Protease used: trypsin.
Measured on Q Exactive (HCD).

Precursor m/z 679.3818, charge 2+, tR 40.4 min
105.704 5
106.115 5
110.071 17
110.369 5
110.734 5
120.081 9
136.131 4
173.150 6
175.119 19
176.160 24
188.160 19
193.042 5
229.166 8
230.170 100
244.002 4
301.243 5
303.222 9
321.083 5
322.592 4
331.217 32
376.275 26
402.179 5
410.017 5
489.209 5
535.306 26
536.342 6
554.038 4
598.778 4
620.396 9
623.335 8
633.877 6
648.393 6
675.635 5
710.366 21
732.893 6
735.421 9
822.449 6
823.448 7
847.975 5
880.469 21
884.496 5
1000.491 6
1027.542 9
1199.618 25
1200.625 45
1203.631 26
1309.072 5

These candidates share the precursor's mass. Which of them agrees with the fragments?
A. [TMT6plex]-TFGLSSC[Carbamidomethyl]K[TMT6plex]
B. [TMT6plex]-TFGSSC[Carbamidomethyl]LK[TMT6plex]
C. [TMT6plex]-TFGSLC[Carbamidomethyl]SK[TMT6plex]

Selected: A, [TMT6plex]-TFGLSSC[Carbamidomethyl]K[TMT6plex]. How many b and y ions does each candidate match? 11 for A, 6 for B and 8 for C.

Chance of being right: 0.99
Marked peaks: [(120.081, "imm(F)"), (230.170, "cleaved tag"), (303.222, "a1"), (331.217, "b1"), (376.275, "y1"), (535.306, "b3"), (620.396, "a4"), (623.335, "y3"), (648.393, "b4"), (710.366, "y4"), (735.421, "b5"), (822.449, "b6"), (823.448, "y5"), (880.469, "y6"), (1027.542, "y7")]